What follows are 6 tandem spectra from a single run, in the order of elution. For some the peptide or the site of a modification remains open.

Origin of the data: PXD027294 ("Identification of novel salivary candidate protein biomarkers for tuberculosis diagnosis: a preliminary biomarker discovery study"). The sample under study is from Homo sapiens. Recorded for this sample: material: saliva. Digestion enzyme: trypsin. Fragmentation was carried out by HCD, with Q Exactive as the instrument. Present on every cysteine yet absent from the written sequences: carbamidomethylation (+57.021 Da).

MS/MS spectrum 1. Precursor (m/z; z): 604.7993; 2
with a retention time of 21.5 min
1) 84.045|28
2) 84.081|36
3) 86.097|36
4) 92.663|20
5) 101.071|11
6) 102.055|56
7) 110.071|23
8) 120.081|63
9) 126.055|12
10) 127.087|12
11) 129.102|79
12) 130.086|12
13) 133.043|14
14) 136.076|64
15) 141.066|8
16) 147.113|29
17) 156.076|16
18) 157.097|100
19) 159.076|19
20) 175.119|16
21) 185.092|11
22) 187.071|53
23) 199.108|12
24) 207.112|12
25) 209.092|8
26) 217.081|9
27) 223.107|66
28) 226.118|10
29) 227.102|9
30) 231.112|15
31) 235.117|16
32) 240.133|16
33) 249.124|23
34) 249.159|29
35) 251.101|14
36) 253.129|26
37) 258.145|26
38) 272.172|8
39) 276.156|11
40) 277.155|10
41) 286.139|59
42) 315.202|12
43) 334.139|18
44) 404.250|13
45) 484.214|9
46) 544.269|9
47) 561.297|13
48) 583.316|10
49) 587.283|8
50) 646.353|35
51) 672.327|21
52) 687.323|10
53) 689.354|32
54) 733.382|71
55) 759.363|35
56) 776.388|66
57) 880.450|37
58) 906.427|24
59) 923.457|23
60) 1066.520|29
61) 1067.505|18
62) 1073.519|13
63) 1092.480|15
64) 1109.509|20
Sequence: VGEFSGANK[+43.0058]EK - probable, 85% / anything else - outside chance, 15%
PTMs: carbamylation on K9
Matched intensity: 46%
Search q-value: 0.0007
Neutral mass: 1207.584 Da
Interpreted peaks:
1) 84.045|28 (Imm-E-H2O)
2) 84.081|36 (Imm-K-NH3)
3) 86.097|36 (?)
4) 92.663|20 (?)
5) 101.071|11 (?)
6) 102.055|56 (Imm-E)
7) 110.071|23 (?)
8) 120.081|63 (Imm-F)
9) 126.055|12 (?)
10) 127.087|12 (?)
11) 129.102|79 (a2)
12) 130.086|12 (y1-NH3)
13) 133.043|14 (?)
14) 136.076|64 (?)
15) 141.066|8 (?)
16) 147.113|29 (y1)
17) 156.076|16 (?)
18) 157.097|100 (b2)
19) 159.076|19 (?)
20) 175.119|16 (?)
21) 185.092|11 (?)
22) 187.071|53 (?)
23) 199.108|12 (?)
24) 207.112|12 (?)
25) 209.092|8 (?)
26) 217.081|9 (?)
27) 223.107|66 (?)
28) 226.118|10 (?)
29) 227.102|9 (?)
30) 231.112|15 (?)
31) 235.117|16 (?)
32) 240.133|16 (?)
33) 249.124|23 (?)
34) 249.159|29 (?)
35) 251.101|14 (?)
36) 253.129|26 (?)
37) 258.145|26 (a3)
38) 272.172|8 (?)
39) 276.156|11 (y2)
40) 277.155|10 (?)
41) 286.139|59 (b3)
42) 315.202|12 (?)
43) 334.139|18 (internal GEF)
44) 404.250|13 (?)
45) 484.214|9 (?)
46) 544.269|9 (y4-NH3)
47) 561.297|13 (y4)
48) 583.316|10 (?)
49) 587.283|8 (?)
50) 646.353|35 (?)
51) 672.327|21 (y6-NH3)
52) 687.323|10 (?)
53) 689.354|32 (y6)
54) 733.382|71 (?)
55) 759.363|35 (y7-NH3)
56) 776.388|66 (y7)
57) 880.450|37 (?)
58) 906.427|24 (y8-NH3)
59) 923.457|23 (y8)
60) 1066.520|29 (?)
61) 1067.505|18 (?)
62) 1073.519|13 (?)
63) 1092.480|15 (?)
64) 1109.509|20 (y10)

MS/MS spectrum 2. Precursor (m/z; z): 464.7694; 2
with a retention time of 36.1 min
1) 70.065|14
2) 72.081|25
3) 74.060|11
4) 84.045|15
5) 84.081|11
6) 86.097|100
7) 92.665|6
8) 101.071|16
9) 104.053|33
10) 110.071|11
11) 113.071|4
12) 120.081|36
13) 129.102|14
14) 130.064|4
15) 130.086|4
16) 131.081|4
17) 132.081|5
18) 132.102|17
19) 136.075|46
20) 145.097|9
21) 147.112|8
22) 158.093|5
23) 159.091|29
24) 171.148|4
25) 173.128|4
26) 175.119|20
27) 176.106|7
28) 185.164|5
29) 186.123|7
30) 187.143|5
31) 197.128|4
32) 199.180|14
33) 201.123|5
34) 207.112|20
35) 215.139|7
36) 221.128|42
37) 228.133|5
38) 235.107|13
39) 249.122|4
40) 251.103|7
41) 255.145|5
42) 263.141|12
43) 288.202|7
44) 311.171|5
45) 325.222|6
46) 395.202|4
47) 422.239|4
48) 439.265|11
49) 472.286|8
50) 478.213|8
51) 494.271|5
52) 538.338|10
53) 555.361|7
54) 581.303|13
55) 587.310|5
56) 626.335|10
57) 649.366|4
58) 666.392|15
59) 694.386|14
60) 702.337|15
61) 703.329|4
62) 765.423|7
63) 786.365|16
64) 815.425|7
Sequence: KPVNVQML - favoured, 80% / anything else - outside chance, 20%
Neutral mass: 927.524 Da
Interpreted peaks:
1) 70.065|14 (Imm-P)
2) 72.081|25 (Imm-V)
3) 74.060|11 (?)
4) 84.045|15 (Imm-Q-NH3)
5) 84.081|11 (Imm-K-NH3)
6) 86.097|100 (Imm-L/I)
7) 92.665|6 (?)
8) 101.071|16 (Imm-Q)
9) 104.053|33 (Imm-M)
10) 110.071|11 (?)
11) 113.071|4 (?)
12) 120.081|36 (?)
13) 129.102|14 (?)
14) 130.064|4 (?)
15) 130.086|4 (?)
16) 131.081|4 (?)
17) 132.081|5 (?)
18) 132.102|17 (y1)
19) 136.075|46 (?)
20) 145.097|9 (?)
21) 147.112|8 (?)
22) 158.093|5 (?)
23) 159.091|29 (?)
24) 171.148|4 (?)
25) 173.128|4 (?)
26) 175.119|20 (?)
27) 176.106|7 (?)
28) 185.164|5 (?)
29) 186.123|7 (?)
30) 187.143|5 (?)
31) 197.128|4 (?)
32) 199.180|14 (?)
33) 201.123|5 (?)
34) 207.112|20 (?)
35) 215.139|7 (?)
36) 221.128|42 (?)
37) 228.133|5 (?)
38) 235.107|13 (?)
39) 249.122|4 (?)
40) 251.103|7 (?)
41) 255.145|5 (?)
42) 263.141|12 (y2)
43) 288.202|7 (?)
44) 311.171|5 (internal PVN)
45) 325.222|6 (b3)
46) 395.202|4 (?)
47) 422.239|4 (b4-NH3)
48) 439.265|11 (b4)
49) 472.286|8 (?)
50) 478.213|8 (?)
51) 494.271|5 (?)
52) 538.338|10 (b5)
53) 555.361|7 (?)
54) 581.303|13 (?)
55) 587.310|5 (?)
56) 626.335|10 (?)
57) 649.366|4 (b6-NH3)
58) 666.392|15 (b6)
59) 694.386|14 (?)
60) 702.337|15 (?)
61) 703.329|4 (?)
62) 765.423|7 (?)
63) 786.365|16 (?)
64) 815.425|7 (?)

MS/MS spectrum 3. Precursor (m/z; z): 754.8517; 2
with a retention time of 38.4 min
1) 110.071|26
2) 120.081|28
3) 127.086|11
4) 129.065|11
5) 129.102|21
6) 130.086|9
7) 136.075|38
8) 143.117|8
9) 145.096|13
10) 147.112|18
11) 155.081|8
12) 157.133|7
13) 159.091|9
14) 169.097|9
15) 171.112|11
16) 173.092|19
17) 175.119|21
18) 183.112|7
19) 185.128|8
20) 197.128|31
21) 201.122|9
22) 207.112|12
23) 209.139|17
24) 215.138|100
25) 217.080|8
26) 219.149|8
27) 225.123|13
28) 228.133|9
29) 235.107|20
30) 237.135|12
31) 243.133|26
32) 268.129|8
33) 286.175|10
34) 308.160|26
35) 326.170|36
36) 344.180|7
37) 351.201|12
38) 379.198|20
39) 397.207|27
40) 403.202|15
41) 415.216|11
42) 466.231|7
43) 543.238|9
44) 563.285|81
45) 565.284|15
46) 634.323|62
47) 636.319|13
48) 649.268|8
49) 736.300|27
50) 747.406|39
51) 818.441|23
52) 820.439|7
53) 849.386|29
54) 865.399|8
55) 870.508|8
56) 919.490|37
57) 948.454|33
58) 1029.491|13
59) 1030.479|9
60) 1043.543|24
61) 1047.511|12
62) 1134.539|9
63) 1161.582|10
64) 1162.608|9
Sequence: ASDTSVVLSMDNNR - probable, 90%
PTMs: none
Matched intensity: 15%
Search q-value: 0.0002
Neutral mass: 1507.689 Da
Interpreted peaks:
1) 110.071|26 (?)
2) 120.081|28 (?)
3) 127.086|11 (?)
4) 129.065|11 (?)
5) 129.102|21 (?)
6) 130.086|9 (?)
7) 136.075|38 (?)
8) 143.117|8 (?)
9) 145.096|13 (?)
10) 147.112|18 (?)
11) 155.081|8 (?)
12) 157.133|7 (?)
13) 159.091|9 (?)
14) 169.097|9 (?)
15) 171.112|11 (?)
16) 173.092|19 (?)
17) 175.119|21 (y1)
18) 183.112|7 (?)
19) 185.128|8 (?)
20) 197.128|31 (?)
21) 201.122|9 (?)
22) 207.112|12 (?)
23) 209.139|17 (?)
24) 215.138|100 (?)
25) 217.080|8 (?)
26) 219.149|8 (?)
27) 225.123|13 (?)
28) 228.133|9 (?)
29) 235.107|20 (?)
30) 237.135|12 (?)
31) 243.133|26 (?)
32) 268.129|8 (?)
33) 286.175|10 (?)
34) 308.160|26 (?)
35) 326.170|36 (?)
36) 344.180|7 (?)
37) 351.201|12 (?)
38) 379.198|20 (?)
39) 397.207|27 (?)
40) 403.202|15 (y3)
41) 415.216|11 (?)
42) 466.231|7 (?)
43) 543.238|9 (b6-H2O)
44) 563.285|81 (?)
45) 565.284|15 (?)
46) 634.323|62 (?)
47) 636.319|13 (?)
48) 649.268|8 (y5)
49) 736.300|27 (y6)
50) 747.406|39 (?)
51) 818.441|23 (?)
52) 820.439|7 (?)
53) 849.386|29 (y7)
54) 865.399|8 (?)
55) 870.508|8 (?)
56) 919.490|37 (?)
57) 948.454|33 (y8)
58) 1029.491|13 (y9-H2O)
59) 1030.479|9 (y9-NH3)
60) 1043.543|24 (?)
61) 1047.511|12 (y9)
62) 1134.539|9 (y10)
63) 1161.582|10 (?)
64) 1162.608|9 (?)

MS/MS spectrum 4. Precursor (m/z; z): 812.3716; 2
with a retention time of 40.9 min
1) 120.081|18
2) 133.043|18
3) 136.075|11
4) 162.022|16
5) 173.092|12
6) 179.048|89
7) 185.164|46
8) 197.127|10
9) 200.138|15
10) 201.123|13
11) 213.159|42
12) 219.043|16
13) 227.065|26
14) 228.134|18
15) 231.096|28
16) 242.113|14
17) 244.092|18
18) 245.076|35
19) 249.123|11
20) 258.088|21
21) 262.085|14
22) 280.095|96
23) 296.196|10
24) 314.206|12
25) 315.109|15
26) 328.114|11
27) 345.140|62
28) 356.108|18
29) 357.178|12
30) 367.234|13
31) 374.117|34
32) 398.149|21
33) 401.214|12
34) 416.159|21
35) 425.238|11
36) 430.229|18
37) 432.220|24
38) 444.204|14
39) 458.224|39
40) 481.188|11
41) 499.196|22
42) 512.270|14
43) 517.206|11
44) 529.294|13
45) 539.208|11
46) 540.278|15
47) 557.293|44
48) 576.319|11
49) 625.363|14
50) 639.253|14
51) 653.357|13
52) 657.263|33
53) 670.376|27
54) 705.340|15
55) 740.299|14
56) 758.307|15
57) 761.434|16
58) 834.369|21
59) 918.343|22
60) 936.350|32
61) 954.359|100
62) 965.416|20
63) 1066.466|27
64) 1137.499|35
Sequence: IVTENIPCGTTGTTC - secure, 99%
PTMs: only the fixed ones
Matched intensity: 49%
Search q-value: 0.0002
Neutral mass: 1622.729 Da
Interpreted peaks:
1) 120.081|18 (?)
2) 133.043|18 (Imm-C(cam))
3) 136.075|11 (?)
4) 162.022|16 (?)
5) 173.092|12 (?)
6) 179.048|89 (y1)
7) 185.164|46 (a2)
8) 197.127|10 (?)
9) 200.138|15 (?)
10) 201.123|13 (?)
11) 213.159|42 (b2)
12) 219.043|16 (?)
13) 227.065|26 (?)
14) 228.134|18 (?)
15) 231.096|28 (?)
16) 242.113|14 (?)
17) 244.092|18 (?)
18) 245.076|35 (?)
19) 249.123|11 (?)
20) 258.088|21 (?)
21) 262.085|14 (y2-H2O)
22) 280.095|96 (y2)
23) 296.196|10 (b3-H2O)
24) 314.206|12 (b3)
25) 315.109|15 (internal PCG)
26) 328.114|11 (?)
27) 345.140|62 (internal TEN)
28) 356.108|18 (?)
29) 357.178|12 (internal ENI)
30) 367.234|13 (?)
31) 374.117|34 (?)
32) 398.149|21 (?)
33) 401.214|12 (?)
34) 416.159|21 (internal PCGT)
35) 425.238|11 (b4-H2O)
36) 430.229|18 (?)
37) 432.220|24 (?)
38) 444.204|14 (internal VTEN)
39) 458.224|39 (internal TENI)
40) 481.188|11 (?)
41) 499.196|22 (?)
42) 512.270|14 (?)
43) 517.206|11 (internal PCGTT)
44) 529.294|13 (a5)
45) 539.208|11 (y5)
46) 540.278|15 (?)
47) 557.293|44 (b5)
48) 576.319|11 (?)
49) 625.363|14 (?)
50) 639.253|14 (?)
51) 653.357|13 (?)
52) 657.263|33 (?)
53) 670.376|27 (b6)
54) 705.340|15 (?)
55) 740.299|14 (?)
56) 758.307|15 (?)
57) 761.434|16 (?)
58) 834.369|21 (?)
59) 918.343|22 (?)
60) 936.350|32 (y9-H2O)
61) 954.359|100 (y9)
62) 965.416|20 (?)
63) 1066.466|27 (?)
64) 1137.499|35 (?)

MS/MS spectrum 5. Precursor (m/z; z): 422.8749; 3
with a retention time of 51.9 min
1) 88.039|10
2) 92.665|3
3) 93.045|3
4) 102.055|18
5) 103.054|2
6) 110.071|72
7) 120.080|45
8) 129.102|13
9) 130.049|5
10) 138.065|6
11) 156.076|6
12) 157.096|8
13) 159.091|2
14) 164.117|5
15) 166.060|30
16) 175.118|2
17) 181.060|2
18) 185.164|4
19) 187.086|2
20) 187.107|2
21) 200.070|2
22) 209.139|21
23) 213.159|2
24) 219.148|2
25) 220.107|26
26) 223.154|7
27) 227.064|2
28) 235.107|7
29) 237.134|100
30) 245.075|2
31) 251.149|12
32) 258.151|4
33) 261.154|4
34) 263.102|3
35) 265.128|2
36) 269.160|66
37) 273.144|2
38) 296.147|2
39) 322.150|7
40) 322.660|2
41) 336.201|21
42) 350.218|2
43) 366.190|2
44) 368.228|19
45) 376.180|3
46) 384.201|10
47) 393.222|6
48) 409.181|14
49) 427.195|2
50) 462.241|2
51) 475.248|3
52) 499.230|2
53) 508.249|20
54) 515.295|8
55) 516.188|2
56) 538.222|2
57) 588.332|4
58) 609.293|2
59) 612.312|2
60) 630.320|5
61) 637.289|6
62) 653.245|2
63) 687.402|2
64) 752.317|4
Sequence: VHVGDEDFVHL - secure, 99%
PTMs: none
Matched intensity: 76%
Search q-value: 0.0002
Neutral mass: 1265.603 Da
Interpreted peaks:
1) 88.039|10 (Imm-D)
2) 92.665|3 (?)
3) 93.045|3 (?)
4) 102.055|18 (Imm-E)
5) 103.054|2 (?)
6) 110.071|72 (Imm-H)
7) 120.080|45 (Imm-F)
8) 129.102|13 (internal VG-CO)
9) 130.049|5 (?)
10) 138.065|6 (?)
11) 156.076|6 (?)
12) 157.096|8 (internal VG)
13) 159.091|2 (?)
14) 164.117|5 (?)
15) 166.060|30 (?)
16) 175.118|2 (?)
17) 181.060|2 (?)
18) 185.164|4 (?)
19) 187.086|2 (?)
20) 187.107|2 (?)
21) 200.070|2 (?)
22) 209.139|21 (a2)
23) 213.159|2 (?)
24) 219.148|2 (?)
25) 220.107|26 (?)
26) 223.154|7 (?)
27) 227.064|2 (internal DE-H2O)
28) 235.107|7 (internal DF-CO)
29) 237.134|100 (b2)
30) 245.075|2 (internal DE)
31) 251.149|12 (y2-H2O)
32) 258.151|4 (y4++)
33) 261.154|4 (?)
34) 263.102|3 (internal DF)
35) 265.128|2 (?)
36) 269.160|66 (y2)
37) 273.144|2 (?)
38) 296.147|2 (?)
39) 322.150|7 (?)
40) 322.660|2 (?)
41) 336.201|21 (b3)
42) 350.218|2 (y3-H2O)
43) 366.190|2 (?)
44) 368.228|19 (y3)
45) 376.180|3 (?)
46) 384.201|10 (internal FVH)
47) 393.222|6 (b4)
48) 409.181|14 (internal HVGD)
49) 427.195|2 (?)
50) 462.241|2 (?)
51) 475.248|3 (?)
52) 499.230|2 (internal DFVH)
53) 508.249|20 (b5)
54) 515.295|8 (y4)
55) 516.188|2 (?)
56) 538.222|2 (?)
57) 588.332|4 (?)
58) 609.293|2 (a6)
59) 612.312|2 (y5-H2O)
60) 630.320|5 (y5)
61) 637.289|6 (b6)
62) 653.245|2 (?)
63) 687.402|2 (?)
64) 752.317|4 (b7)

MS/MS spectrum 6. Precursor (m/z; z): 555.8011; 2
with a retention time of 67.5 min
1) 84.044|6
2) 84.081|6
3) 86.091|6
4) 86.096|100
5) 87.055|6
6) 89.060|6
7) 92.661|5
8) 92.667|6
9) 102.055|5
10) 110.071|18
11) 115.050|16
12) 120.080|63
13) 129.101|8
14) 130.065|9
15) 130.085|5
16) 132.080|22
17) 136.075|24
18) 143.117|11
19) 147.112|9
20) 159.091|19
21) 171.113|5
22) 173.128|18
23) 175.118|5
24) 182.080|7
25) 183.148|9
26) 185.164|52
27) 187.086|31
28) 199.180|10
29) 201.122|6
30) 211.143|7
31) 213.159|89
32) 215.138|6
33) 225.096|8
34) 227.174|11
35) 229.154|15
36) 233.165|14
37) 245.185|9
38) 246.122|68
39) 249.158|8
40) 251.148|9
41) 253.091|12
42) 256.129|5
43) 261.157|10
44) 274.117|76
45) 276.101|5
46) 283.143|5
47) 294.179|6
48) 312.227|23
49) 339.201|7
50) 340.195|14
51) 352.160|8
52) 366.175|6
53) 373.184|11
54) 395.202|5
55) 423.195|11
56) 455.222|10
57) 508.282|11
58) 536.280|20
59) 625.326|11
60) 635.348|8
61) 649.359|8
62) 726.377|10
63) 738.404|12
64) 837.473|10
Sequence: SWVLAVDHLA - secure, 98%
PTMs: none
Matched intensity: 38%
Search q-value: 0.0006
Neutral mass: 1109.588 Da
Interpreted peaks:
1) 84.044|6 (?)
2) 84.081|6 (?)
3) 86.091|6 (?)
4) 86.096|100 (Imm-L/I)
5) 87.055|6 (?)
6) 89.060|6 (?)
7) 92.661|5 (?)
8) 92.667|6 (?)
9) 102.055|5 (?)
10) 110.071|18 (Imm-H)
11) 115.050|16 (?)
12) 120.080|63 (?)
13) 129.101|8 (?)
14) 130.065|9 (?)
15) 130.085|5 (?)
16) 132.080|22 (?)
17) 136.075|24 (?)
18) 143.117|11 (?)
19) 147.112|9 (?)
20) 159.091|19 (Imm-W)
21) 171.113|5 (?)
22) 173.128|18 (?)
23) 175.118|5 (?)
24) 182.080|7 (?)
25) 183.148|9 (?)
26) 185.164|52 (?)
27) 187.086|31 (?)
28) 199.180|10 (?)
29) 201.122|6 (?)
30) 211.143|7 (?)
31) 213.159|89 (?)
32) 215.138|6 (?)
33) 225.096|8 (?)
34) 227.174|11 (?)
35) 229.154|15 (?)
36) 233.165|14 (?)
37) 245.185|9 (?)
38) 246.122|68 (a2)
39) 249.158|8 (?)
40) 251.148|9 (?)
41) 253.091|12 (?)
42) 256.129|5 (?)
43) 261.157|10 (?)
44) 274.117|76 (b2)
45) 276.101|5 (?)
46) 283.143|5 (?)
47) 294.179|6 (?)
48) 312.227|23 (?)
49) 339.201|7 (?)
50) 340.195|14 (y3)
51) 352.160|8 (internal VDH)
52) 366.175|6 (internal DHL)
53) 373.184|11 (b3)
54) 395.202|5 (?)
55) 423.195|11 (internal AVDH)
56) 455.222|10 (y4)
57) 508.282|11 (?)
58) 536.280|20 (y5-H2O)
59) 625.326|11 (y6)
60) 635.348|8 (?)
61) 649.359|8 (?)
62) 726.377|10 (?)
63) 738.404|12 (y7)
64) 837.473|10 (y8)